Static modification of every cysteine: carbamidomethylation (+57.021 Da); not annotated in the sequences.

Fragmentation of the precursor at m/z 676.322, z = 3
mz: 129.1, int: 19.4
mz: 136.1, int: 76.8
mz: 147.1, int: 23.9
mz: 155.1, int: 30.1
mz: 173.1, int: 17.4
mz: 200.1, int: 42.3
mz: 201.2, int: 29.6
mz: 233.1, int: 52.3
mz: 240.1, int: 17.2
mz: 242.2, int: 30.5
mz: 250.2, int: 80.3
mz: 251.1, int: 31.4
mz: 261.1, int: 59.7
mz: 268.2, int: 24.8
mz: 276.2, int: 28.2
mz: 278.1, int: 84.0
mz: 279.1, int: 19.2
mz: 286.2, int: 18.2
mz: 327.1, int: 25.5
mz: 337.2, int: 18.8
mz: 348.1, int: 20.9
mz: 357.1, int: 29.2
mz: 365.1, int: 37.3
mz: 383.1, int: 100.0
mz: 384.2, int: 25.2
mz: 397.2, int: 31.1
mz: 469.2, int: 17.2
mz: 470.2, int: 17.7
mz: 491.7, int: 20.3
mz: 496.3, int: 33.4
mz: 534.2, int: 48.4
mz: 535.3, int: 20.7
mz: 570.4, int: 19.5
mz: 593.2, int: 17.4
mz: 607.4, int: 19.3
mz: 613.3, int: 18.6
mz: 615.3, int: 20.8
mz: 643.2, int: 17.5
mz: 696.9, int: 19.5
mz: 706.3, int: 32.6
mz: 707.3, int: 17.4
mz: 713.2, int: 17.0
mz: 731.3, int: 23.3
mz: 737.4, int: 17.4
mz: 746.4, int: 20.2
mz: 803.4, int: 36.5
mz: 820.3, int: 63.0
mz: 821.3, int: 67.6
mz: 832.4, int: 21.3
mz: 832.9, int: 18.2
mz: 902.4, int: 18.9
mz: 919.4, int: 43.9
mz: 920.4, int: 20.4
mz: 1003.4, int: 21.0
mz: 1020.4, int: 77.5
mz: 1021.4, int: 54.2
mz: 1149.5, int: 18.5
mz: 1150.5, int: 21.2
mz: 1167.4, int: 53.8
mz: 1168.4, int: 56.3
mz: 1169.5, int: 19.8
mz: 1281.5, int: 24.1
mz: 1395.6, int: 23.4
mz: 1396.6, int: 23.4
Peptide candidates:
1) NYSPGLDLFTVNGDHSYK - 0.99
Mods: none
Molecular formula: C91H131N23O30
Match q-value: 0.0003
Taxon: Trichodesmium erythraeum
Order not shown by the fragments: N1-Y2, P4-L6, D7-L8, G13-D14, S16-Y17
Assignments: y(1) (147.1), y(3) (397.2), y(4) (534.2), y(6) (706.3), y(7) (820.3), y(8) (919.4), y(9) (1020.4), y(10) (1167.4), y(12) (1395.6), b(2) (278.1), b(3) (365.1), y(1)-H2O (129.1), y(8)-NH3 (902.4), y(9)-NH3 (1003.4), y(10)-H2O (1149.5), y(10)-NH3 (1150.5), b(2)-NH3 (261.1), b(3)-NH3 (348.1), b(6)-NH3 (615.3), a(2) (250.2), a(3) (337.2), a(8) or y(15)²⁺ (832.4), immonium Y (136.1), y(4) 13C (535.3), y(6) 13C (707.3), y(8) 13C (920.4), y(9) 13C (1021.4), y(12) 13C (1396.6)

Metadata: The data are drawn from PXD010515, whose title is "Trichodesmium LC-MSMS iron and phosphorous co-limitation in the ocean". The sample analysed here came from Trichodesmium erythraeum IMS101. Peptides were generated by digestion with trypsin. Mass spectrometer used: Orbitrap Fusion. Low-resolution MS/MS; allow 0.5 m/z on fragment masses.